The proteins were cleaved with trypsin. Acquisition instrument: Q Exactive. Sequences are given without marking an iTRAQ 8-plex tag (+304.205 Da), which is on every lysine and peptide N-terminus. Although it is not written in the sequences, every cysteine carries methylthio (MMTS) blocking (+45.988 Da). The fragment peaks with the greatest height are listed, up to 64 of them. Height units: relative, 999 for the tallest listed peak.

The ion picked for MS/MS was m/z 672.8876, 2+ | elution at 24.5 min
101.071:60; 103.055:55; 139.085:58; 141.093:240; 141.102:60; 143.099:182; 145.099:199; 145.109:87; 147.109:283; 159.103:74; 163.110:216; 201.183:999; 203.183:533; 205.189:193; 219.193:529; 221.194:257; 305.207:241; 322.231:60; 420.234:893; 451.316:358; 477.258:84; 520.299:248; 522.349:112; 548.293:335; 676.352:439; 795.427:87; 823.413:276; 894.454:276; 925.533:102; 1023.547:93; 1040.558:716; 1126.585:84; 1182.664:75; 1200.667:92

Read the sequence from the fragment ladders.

Taking the precursor at m/z 672.8876 with its charge of 2+, we get a neutral mass of 1343.761 Da.

y ladder as read from the C-terminus, with water plus a proton (19.018) as the base:
y1 451.316: +432.298 = K(+304.21)
y2 522.349: +71.033 = A
y? 925.533: +403.184 = a gap (residues unknown)
From the final y ion to the whole peptide (MH+): 419.23 = D with the terminal +304.21

Stepping through the b ions from the N-terminus, beginning from a proton (1.007):
b1 420.234: +419.227 = D with the terminal +304.21
b2 477.258: +57.024 = G
b3 548.293: +71.035 = A
b4 676.352: +128.059 = Q
b5 823.413: +147.061 = F
b6 894.454: +71.041 = A
From the end of the b ladder to the whole peptide (MH+, less water): 432.30 = K(+304.21)

The assignment is DGAQFAK, and calculation gives its mass as 1343.766 Da.

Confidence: 0.99
Ion assignments: 451.316 = y1 +K | 522.349 = y2 +A | 925.533 = y6 | 420.234 = b1 +D | 477.258 = b2 +G | 548.293 = b3 +A | 676.352 = b4 +Q | 823.413 = b5 +F | 894.454 = b6 +A | 520.299 = a3 | 795.427 = a5 | 101.071 = immonium Q | 305.207 = intact tag